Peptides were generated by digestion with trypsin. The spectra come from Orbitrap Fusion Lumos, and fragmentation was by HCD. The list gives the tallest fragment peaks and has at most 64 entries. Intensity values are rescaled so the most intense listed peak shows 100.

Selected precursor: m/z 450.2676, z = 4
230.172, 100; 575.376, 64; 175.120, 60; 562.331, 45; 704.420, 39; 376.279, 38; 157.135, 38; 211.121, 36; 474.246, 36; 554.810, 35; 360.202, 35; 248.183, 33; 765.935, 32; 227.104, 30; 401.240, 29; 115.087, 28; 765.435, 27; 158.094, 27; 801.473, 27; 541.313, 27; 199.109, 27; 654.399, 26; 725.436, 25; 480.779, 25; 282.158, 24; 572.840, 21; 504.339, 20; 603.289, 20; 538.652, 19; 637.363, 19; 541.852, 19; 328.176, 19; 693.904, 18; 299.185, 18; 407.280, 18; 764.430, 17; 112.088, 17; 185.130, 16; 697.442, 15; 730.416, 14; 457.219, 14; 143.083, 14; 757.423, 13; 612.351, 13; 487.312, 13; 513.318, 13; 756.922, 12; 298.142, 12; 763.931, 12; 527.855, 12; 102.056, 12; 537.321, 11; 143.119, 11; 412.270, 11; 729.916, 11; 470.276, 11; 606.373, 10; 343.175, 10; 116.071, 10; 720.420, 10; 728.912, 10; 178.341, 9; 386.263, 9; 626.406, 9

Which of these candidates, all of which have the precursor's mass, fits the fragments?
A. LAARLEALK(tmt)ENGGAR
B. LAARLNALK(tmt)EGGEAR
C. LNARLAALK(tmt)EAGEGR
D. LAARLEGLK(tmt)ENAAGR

Candidate A.

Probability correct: 0.99
Peak annotations: {"175.12": "y_1", "360.20": "y_4", "474.25": "y_5", "603.29": "y_6", "480.78": "y_7(2+)", "537.32": "y_8(2+)", "572.84": "y_9(2+)", "637.36": "y_10(2+)", "693.90": "y_11(2+)", "538.65": "y_13(3+)", "562.33": "y_14(3+)", "185.13": "b_2", "412.27": "b_4", "654.40": "b_6", "725.44": "b_7", "158.09": "y_1-NH3", "343.18": "y_4-NH3", "457.22": "y_5-NH3", "157.14": "a_2", "626.41": "a_6", "697.44": "a_7", "299.19": "internal AAR", "470.28": "internal ARLE", "102.06": "immonium E", "112.09": "immonium R-NH3", "230.17": "cleaved tag"}